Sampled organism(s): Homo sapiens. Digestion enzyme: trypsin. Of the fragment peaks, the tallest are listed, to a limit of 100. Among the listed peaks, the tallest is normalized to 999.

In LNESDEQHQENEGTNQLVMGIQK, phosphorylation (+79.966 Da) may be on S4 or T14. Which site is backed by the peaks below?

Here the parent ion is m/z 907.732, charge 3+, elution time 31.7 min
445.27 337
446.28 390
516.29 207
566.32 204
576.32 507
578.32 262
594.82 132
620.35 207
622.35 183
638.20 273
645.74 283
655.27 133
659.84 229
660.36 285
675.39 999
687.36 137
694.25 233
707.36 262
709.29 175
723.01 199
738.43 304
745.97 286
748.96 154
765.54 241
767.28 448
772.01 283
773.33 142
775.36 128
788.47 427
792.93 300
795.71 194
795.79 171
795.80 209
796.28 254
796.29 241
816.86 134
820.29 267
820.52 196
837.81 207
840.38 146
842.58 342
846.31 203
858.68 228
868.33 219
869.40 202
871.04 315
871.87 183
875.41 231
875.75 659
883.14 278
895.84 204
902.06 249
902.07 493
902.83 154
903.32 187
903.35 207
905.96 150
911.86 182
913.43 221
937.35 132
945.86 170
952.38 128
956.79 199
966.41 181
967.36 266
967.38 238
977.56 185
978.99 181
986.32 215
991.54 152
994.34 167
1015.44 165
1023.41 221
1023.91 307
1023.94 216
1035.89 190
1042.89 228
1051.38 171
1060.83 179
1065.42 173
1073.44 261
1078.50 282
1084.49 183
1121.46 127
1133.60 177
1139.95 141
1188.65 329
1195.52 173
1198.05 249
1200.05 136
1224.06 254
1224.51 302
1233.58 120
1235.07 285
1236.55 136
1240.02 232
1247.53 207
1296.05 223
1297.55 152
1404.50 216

Modified at S4: LNES(+79.97)DEQHQENEGTNQLVMGIQK. Checked against b(10)++ at 645.74, b(12)++ at 767.28 and y(11)+ at 1188.65: S4 fits, no fit for T14.

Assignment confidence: very high, 98%
Annotated peaks: 445.27: y(4)+; 576.32: y(5)+; 675.39: y(6)+; 788.47: y(7)+; 566.32: y(10)++; 1188.65: y(11)+; 594.82: y(11)++; 913.43: y(16)++; 1247.53: y(21)++; 645.74: b(10)++; 1404.50: b(11)+; 767.28: b(12)++; 795.79: b(13)++; 846.31: b(14)++; 903.32: b(15)++; 967.36: b(16)++; 1023.91: b(17)++; 1073.44: b(18)++; 707.36: y(13)-H2O++; 1296.05: y(22)-NH3++; 694.25: b(11)-NH3++; 837.81: b(14)-NH3++; 902.06: p-NH3+++; 796.29: b(13)++ isotope